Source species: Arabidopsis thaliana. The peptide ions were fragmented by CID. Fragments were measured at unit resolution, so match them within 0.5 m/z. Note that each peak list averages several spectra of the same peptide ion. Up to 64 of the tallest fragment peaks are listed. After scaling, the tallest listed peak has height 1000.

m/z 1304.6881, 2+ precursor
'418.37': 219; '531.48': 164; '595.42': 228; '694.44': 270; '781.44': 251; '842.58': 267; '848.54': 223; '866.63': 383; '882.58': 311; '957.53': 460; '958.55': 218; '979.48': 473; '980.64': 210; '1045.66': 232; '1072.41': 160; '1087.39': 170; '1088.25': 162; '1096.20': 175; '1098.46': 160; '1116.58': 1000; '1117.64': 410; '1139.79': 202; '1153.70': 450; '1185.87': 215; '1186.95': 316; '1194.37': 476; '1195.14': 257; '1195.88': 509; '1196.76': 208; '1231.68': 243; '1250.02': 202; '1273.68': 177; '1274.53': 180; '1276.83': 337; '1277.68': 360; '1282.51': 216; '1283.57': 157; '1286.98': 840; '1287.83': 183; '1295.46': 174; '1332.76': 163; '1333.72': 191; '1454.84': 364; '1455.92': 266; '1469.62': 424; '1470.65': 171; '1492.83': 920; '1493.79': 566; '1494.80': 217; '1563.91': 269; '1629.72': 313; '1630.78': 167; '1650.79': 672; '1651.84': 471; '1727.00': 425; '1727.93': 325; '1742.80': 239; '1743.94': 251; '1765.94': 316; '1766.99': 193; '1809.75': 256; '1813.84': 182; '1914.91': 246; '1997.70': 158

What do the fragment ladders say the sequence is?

A neutral mass of 2607.362 Da follows from the precursor at m/z 1304.6881 with charge 2+.

y series (read from the C-terminus; start 19.018, water plus a proton):
y ion 595.42: +576.40 = a gap (residues unknown)
y ion 781.44: +186.02 = W
y ion 882.58: +101.14 = T
y ion 1045.66: +163.08 = Y
y ion 1116.58: +70.92 = A
y ion 1231.68: +115.10 = D
y ion 1332.76: +101.08 = T
y ion 1469.62: +136.86 = H
y ion 1629.72: +160.10 = a gap, perhaps C + G
y ion 1742.80: +113.08 = L/I
y ion 1813.84: +71.04 = A
y ion 1914.91: +101.07 = T
Step from the last y ion to MH+: 693.46 = a gap (residues unknown)

b series | from N-terminus | start H+ (1.007):
b1 418.37: +417.36 = L/I with the terminal +304.21
b2 531.48: +113.11 = L/I
b3 694.44: +162.96 = Y
b5 866.63: +172.19 = a gap, perhaps A + T, or D + G
b6 979.48: +112.85 = L/I
b ion 1139.79: +160.31 = a gap, perhaps C + G
b ion 1276.83: +137.04 = H
b ion 1492.83: +216.00 = a gap, perhaps C + L/I, or D + T, or E + S
b ion 1563.91: +71.08 = A
b ion 1727.00: +163.09 = Y

These steps get as far as [iTRAQ8plex]-LLYTAL[gap 160.31]HTDAYTW[gap 576.40], leaving the gaps open. L = Leu or Ile.

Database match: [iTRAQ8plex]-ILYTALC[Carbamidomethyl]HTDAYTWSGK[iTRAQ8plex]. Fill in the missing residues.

Gap 160.31 -> C[Carbamidomethyl] (160.031)
Gap 576.40 -> SGK[iTRAQ8plex] (576.354)
The whole peptide comes to 2607.362 Da, against 2607.362 measured.

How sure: 0.99
Annotated peaks:
ion	m/z
b1	418.37
b2	531.48
y3	595.42
b3	694.44
y4	781.44
b5-H2O	848.54
b5	866.63
y5	882.58
b6	979.48
b6 13C	980.64
y6	1045.66
y16^2+	1096.20
y7	1116.58
y7 13C	1117.64
b7	1139.79
y8	1231.68
b8	1276.83
y9	1332.76
y10	1469.62
y10 13C	1470.65
b10	1492.83
b10 13C	1493.79
b11	1563.91
y11	1629.72
y11 13C	1630.78
b12	1727.00
b12 13C	1727.93
y12	1742.80
y12 13C	1743.94
y13	1813.84
y14	1914.91